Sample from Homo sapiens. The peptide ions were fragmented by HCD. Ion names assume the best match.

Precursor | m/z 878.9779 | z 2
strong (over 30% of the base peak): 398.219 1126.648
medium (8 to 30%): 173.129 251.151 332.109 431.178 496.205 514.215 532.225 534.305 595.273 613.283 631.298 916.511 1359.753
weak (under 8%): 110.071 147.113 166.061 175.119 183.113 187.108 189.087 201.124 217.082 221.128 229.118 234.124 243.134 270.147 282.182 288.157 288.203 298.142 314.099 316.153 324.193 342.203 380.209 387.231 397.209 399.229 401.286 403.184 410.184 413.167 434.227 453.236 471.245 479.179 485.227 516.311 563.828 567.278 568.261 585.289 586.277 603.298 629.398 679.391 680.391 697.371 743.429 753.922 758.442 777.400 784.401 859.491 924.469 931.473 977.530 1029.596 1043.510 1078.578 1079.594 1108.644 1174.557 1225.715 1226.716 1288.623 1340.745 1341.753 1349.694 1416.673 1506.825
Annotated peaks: 1126.65 -> y10 | 613.28 -> b6-H2O | 514.22 -> b5-H2O | 332.11 -> SED internal | 916.51 -> y8 | 532.23 -> b5 | 173.13 -> a2 | 631.30 -> b6 | 431.18 -> VSED internal | 201.12 -> b2 | 175.12 -> y1 | 298.14 -> VSE-H2O internal | 217.08 -> SE internal | 603.30 -> a6 | 401.29 -> y3 | 1108.64 -> y10-H2O | 758.44 -> y6 | 1226.72 -> y11 isotope | 471.25 -> EIDL internal | 563.83 -> y10^2+ | 1225.72 -> y11 | 1341.75 -> y12 isotope | 1340.75 -> y12 | 243.13 -> EI internal | 314.10 -> SED-H2O internal | 187.11 -> VS internal | 859.49 -> y7 | 516.31 -> y4 | 1029.60 -> y9 | 629.40 -> y5 | 342.20 -> IDL internal | 183.11 -> b2-H2O | 229.12 -> ID internal | 316.15 -> VSE internal | 288.20 -> y2 | 270.15 -> b3-H2O | 189.09 -> SE-CO internal | 288.16 -> b3
Peptide: TVSEDVPIGTEIDLIR (90%)
Mods: none
Molecular formula: C76H129N19O28
Calculated monoisotopic mass: 1755.9254 Da
Protein match: Protocadherin Fat 1 (FAT1, Q14517)
Location: 2711-2726
Taxon: Homo sapiens
Measured neutral mass: 1755.941 Da